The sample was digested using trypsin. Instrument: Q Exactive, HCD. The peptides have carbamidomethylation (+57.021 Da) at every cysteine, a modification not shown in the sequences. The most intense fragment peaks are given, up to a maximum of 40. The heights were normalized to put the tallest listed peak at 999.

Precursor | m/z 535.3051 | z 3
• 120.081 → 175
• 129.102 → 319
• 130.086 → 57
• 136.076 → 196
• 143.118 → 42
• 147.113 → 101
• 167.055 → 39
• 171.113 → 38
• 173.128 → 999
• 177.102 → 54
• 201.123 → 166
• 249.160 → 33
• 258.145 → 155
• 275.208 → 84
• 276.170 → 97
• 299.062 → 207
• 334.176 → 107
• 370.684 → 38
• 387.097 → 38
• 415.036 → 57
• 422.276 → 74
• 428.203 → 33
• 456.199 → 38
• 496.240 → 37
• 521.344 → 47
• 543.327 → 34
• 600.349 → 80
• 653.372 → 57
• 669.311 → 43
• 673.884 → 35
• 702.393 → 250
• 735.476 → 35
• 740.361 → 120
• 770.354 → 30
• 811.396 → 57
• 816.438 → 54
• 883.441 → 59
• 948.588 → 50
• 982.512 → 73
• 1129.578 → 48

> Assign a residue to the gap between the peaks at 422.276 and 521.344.
Taking the difference yields 99.068, in agreement with valine (V), residue mass 99.068.

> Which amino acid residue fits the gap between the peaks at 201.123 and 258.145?
Observed difference: 57.022. Matching residue: glycine (G). Residue mass: 57.021.

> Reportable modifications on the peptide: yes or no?
No reportable modification.

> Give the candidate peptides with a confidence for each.
SLGFGGHNVTIVFKK
Est. probability: 99%

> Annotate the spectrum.
173.128: a2; 129.102: y1-H2O; 702.393: y13(2+); 120.081: immonium F; 201.123: b2; 258.145: b3; 147.113: y1; 276.170: internal FK; 275.208: y2; 600.349: y11(2+); 422.276: y3; 130.086: y1-NH3; 948.588: y8; 521.344: y4; 143.118: internal LG-CO; 171.113: internal LG; 735.476: y6; 673.884: y12(2+); 543.327: y9(2+); 770.354: b8

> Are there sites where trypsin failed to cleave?
Count: 1. Location: after K14.

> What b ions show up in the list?
b2, b3 and b8.

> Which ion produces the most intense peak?
The ion a2 accounts for m/z 173.128: the first 2 residues (SL), charge 1+, minus CO.

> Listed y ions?
y1, y2, y3, y4, y6, y8, y9, y11, y12 and y13.